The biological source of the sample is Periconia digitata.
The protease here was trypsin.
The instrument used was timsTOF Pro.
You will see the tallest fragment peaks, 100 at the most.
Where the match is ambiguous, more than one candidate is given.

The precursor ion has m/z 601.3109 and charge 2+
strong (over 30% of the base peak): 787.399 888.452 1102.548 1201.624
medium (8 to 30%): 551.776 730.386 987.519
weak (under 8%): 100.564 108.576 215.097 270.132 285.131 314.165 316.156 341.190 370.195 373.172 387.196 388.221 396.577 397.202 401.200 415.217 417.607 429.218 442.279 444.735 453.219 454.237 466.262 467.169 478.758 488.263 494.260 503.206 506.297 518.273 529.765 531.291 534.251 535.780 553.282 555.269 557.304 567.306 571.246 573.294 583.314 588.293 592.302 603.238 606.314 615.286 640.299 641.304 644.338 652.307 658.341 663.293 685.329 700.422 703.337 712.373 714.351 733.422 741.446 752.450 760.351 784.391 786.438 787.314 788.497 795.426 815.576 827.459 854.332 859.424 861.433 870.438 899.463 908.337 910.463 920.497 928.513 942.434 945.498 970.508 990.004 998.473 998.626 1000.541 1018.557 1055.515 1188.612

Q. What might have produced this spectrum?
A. VDVTGEIFHGK
Assignment confidence: very strong, 99%

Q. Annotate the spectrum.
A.
int. FH 285.13
b3 314.17
y3 341.19
int. DVTG 373.17
b4-H2O 397.20
int. TGEI 401.20
b4 415.22
y8^2 444.74
b5-H2O 454.24
y4 488.26
y9^2 494.26
y10^2 551.78
p-H2O^2 592.30
y6-H2O 712.37
b7 714.35
y6 730.39
y7 787.40
b8 861.43
y8-H2O 870.44
y8 888.45
y9-NH3 970.51
y9 987.52
b9 998.47
b10 1055.52
y10 1102.55

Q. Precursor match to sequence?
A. -5.5 ppm, based on a calculated m/z of 601.3142.